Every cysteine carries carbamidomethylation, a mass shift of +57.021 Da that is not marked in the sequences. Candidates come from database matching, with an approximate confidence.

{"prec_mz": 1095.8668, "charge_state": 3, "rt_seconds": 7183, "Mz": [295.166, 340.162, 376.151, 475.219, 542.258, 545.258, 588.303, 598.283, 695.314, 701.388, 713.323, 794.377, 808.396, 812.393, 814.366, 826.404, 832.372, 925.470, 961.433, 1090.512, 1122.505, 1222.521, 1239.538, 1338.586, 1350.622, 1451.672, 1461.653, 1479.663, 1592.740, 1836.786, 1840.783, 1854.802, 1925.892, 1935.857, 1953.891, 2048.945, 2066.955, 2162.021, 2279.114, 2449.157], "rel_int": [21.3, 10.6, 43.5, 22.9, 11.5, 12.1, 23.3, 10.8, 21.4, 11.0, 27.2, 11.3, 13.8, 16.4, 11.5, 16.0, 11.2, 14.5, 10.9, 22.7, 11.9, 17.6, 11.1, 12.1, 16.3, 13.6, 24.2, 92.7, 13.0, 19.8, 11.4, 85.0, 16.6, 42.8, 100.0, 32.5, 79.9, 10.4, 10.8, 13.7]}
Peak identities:
m/z 295.17: y(2)
m/z 545.26: b(6)
m/z 832.37: b(9)
m/z 1222.52: b(12)
m/z 1350.62: b(13)
m/z 1479.66: b(14)
m/z 1854.80: b(17)
m/z 1953.89: b(18)
m/z 2066.96: b(19)
m/z 1090.51: b(20)++
m/z 2279.11: b(21)
m/z 598.28: b(7)-H2O
m/z 814.37: b(9)-H2O
m/z 961.43: b(10)-H2O
m/z 1461.65: b(14)-H2O
m/z 1836.79: b(17)-H2O
m/z 1935.86: b(18)-H2O
m/z 2048.95: b(19)-H2O
m/z 2162.02: b(20)-H2O
m/z 1451.67: a(14)
m/z 1925.89: a(18)
m/z 376.15: int. PYD
m/z 475.22: int. PYDV
m/z 588.30: int. PYDVL
m/z 701.39: int. PYDVLI
Putative peptide: LGSTADASEFENKEPYDVLIVGGGPASGSAAIY (fairly confident, 90%)
Mods: none
Molecular formula: C145H221N35O52
Calculated mass: 3284.5725 Da
Cleavages seen: 11 of 32
Source protein: Alkyl hydroperoxide reductase subunit F (ahpF, P66012)
Location: 191-223
Taxon: Staphylococcus aureus
Neutral mass: 3284.579 Da
Specificity: one end was not made by the enzyme
Stretches of unproven order: L1-D6, A7-E9, F10-N12, P15-D17, G22-A31, I32-Y33

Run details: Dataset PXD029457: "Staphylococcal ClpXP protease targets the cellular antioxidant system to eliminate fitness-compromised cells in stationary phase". The sample analysed here came from Staphylococcus aureus. enzyme=trypsin. The peptides were measured on Orbitrap Fusion Lumos.